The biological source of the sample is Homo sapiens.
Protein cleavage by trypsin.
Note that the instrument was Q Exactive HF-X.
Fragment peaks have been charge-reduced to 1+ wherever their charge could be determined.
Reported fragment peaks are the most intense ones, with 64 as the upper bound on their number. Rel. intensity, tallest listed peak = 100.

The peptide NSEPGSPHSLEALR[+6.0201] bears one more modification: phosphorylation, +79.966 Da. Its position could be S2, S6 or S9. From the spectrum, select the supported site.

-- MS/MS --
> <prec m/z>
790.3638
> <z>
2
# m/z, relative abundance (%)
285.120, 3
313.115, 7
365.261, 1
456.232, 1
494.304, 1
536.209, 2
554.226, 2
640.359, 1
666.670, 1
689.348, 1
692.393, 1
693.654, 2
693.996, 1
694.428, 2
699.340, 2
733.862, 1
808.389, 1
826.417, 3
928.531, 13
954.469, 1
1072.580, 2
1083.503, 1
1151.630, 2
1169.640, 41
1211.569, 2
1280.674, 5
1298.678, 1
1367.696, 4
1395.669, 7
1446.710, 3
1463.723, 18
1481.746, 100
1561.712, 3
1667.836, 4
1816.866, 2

S2 carries the modification: NS[+79.9663]EPGSPHSLEALR[+6.0201]. A fit to y10 at 1072.580, y11 at 1169.640 and y12 at 1298.678 is obtained with S2 and not with S6. Looking at y8 at 928.531, y10 at 1072.580 and y11 at 1169.640, the match is with S2, not with S9.

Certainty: secure, 99%
Identified fragments: y3 = 365.261; y4 = 494.304; y8 = 928.531; y10 = 1072.580; y11 = 1169.640; y12 = 1298.678; y11-H2O = 1151.630; y12-H2O = 1280.674; y13-H3PO4 = 1367.696; b3-H3PO4 = 313.115; b6-H3PO4 = 554.226